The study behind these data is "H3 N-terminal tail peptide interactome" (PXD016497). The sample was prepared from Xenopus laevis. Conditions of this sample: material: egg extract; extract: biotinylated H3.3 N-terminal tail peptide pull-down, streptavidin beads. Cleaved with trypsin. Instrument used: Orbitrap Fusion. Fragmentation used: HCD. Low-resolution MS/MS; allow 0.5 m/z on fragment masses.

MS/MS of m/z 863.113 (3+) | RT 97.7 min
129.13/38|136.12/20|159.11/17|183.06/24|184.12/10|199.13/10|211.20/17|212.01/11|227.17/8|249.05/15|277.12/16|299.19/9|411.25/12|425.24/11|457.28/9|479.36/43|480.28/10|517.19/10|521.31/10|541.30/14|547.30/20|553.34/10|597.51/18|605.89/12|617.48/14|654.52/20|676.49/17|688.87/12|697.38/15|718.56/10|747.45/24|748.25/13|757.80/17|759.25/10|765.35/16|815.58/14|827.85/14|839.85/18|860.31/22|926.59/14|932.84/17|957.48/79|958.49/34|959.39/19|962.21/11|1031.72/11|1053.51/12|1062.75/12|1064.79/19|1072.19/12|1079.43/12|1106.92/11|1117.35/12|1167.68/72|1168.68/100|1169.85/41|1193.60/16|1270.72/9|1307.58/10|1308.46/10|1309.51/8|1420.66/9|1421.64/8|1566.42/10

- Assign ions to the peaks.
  {"547.30": "y5", "676.49": "y6", "747.45": "y7", "860.31": "y8", "957.48": "y9", "479.36": "y9++", "1167.68": "y11", "277.12": "b2", "1079.43": "b8", "1193.60": "b9", "597.51": "b9++", "1307.58": "b10", "654.52": "b10++", "1420.66": "b11", "759.25": "b12++", "1064.79": "b18++", "1053.51": "y10-NH3", "249.05": "a2", "159.11": "imm W", "958.49": "y9 iso1", "1308.46": "b10 iso1", "1421.64": "b11 iso1"}

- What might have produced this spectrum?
  FEWKPDFENNLPLPLAESTIAR
Estimated probability: 0.99

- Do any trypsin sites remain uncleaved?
  There are none.

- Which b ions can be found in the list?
  b2, b8, b9, b10, b11, b12 and b18.

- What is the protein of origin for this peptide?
  Anillin (LOC108714167, A0A8J1MYX5), residues 155 to 176 (other genes whose proteins hold it: 1).